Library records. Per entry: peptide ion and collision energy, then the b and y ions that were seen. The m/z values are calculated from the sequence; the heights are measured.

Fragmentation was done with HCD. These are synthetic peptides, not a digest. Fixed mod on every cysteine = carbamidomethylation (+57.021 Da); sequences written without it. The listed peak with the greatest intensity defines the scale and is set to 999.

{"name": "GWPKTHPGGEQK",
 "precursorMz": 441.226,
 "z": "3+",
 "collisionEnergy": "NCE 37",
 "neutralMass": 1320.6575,
 "mass_to_charge": [147.113, 244.108, 275.171, 308.158, 376.688, 402.711, 461.235, 491.259, 518.257, 539.786, 615.310, 752.369, 804.415, 853.416, 981.511],
 "height": [190, 350, 130, 210, 20, 50, 110, 90, 340, 110, 999, 100, 110, 200, 50],
 "label": ["y1", "b2", "y2", "y6++", "y7++", "b7++", "y4", "y9++", "y5", "y10++", "y6", "y7", "b7", "y8", "y9"]}

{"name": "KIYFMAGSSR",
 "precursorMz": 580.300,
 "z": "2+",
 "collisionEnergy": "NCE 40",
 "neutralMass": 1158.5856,
 "mass_to_charge": [175.119, 242.186, 262.151, 349.183, 405.250, 406.204, 477.242, 608.282, 755.350, 918.414, 1031.498],
 "height": [279, 82, 49, 33, 33, 147, 295, 393, 459, 999, 279],
 "label": ["y1", "b2", "y2", "y3", "b3", "y4", "y5", "y6", "y7", "y8", "y9"]}

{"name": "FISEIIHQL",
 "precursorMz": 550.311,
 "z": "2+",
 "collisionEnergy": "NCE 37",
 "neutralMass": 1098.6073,
 "mass_to_charge": [132.102, 260.160, 261.160, 348.192, 397.219, 477.234, 510.303, 623.388, 752.430, 839.462, 840.461, 952.546],
 "height": [40, 200, 220, 50, 999, 30, 180, 90, 40, 330, 100, 20],
 "label": ["y1", "y2", "b2", "b3", "y3", "b4", "y4", "y5", "y6", "y7", "b7", "y8"]}